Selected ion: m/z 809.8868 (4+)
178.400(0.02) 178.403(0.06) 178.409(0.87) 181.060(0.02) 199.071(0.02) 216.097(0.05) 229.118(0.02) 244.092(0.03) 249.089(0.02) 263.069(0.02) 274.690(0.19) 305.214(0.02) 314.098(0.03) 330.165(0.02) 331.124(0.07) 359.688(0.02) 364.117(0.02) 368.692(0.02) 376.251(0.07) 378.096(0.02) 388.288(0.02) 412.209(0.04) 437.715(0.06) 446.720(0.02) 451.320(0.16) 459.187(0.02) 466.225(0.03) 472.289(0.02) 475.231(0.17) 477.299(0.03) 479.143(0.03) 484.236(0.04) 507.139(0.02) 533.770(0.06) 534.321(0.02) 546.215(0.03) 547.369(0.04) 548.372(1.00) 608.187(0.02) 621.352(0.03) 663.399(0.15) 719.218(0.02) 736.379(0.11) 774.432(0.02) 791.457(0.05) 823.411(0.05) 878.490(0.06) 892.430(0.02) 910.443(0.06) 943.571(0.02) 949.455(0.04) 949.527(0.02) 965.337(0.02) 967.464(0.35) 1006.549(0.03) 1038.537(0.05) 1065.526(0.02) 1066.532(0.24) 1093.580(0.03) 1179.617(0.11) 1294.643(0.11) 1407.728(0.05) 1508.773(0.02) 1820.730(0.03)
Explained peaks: 451.320 y(1) +K(tmtpro), 548.372 y(2) +P, 274.690 y(2)^2+, 663.399 y(3) +D, 791.457 y(4) +Q, 878.490 y(5) +S, 949.527 y(6) +A, 1006.549 y(7) +G, 1093.580 y(8) +S, 376.251 b(1) +(tmtpro)-A, 477.299 b(2) +T, 534.321 b(3) +G, 621.352 b(4) +S, 736.379 b(5) +D, 823.411 b(6) +S, 910.443 b(7) +S, 967.464 b(8) +G, 1066.532 b(9) +V, 1179.617 b(10) +I, 1294.643 b(11) +D, 1407.728 b(12) +L, 1508.773 b(13) +T, 774.432 y(4)-17, 892.430 b(7)-18, 949.455 b(8)-18, 1038.537 a(9), 216.097 internal-SQ, 229.118 internal-ID, 244.092 internal-QD, 249.089 internal-TM(ox), 263.069 internal-M(ox)D, 330.165 internal-DLT, 331.124 internal-SQD, 364.117 internal-TM(ox)D, 378.096 internal-M(ox)DD, 479.143 internal-TM(ox)DD, 507.139 internal-M(ox)DDE, 305.214 whole tag
What it could be:
- (tmtpro)-ATGSDSSGVIDLTM(ox)DDEESGASQDPK(tmtpro) 99%
Mods: a TMTpro tag on the N-terminus, oxidation on M14 and a TMTpro tag on K26
Formula: C119[13C]14H216N30[15N]4O56S
Theoretical neutral mass: 3235.5171 Da
Mass error: +0.3 ppm
Matched intensity: 66%
Bonds covered: 21 of 25
Protein: Activating transcription factor 7-interacting protein 1 (ATF7IP, Q6VMQ6)
Taxon: Homo sapiens

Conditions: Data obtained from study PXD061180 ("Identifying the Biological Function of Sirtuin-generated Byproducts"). Material from Homo sapiens was analysed. Sample conditions: strain: HCT116; material: cell lysate; extract: soluble fraction after 48-58 °C heat gradient; multiplexed treatments: water control, O-acetyl-ADP-ribose, ADP-ribose, nicotinamide, NAD, AMP (1 mM each). Digestion enzyme: trypsin. Fragment spectra were generated by HCD and measured on Orbitrap Fusion Lumos.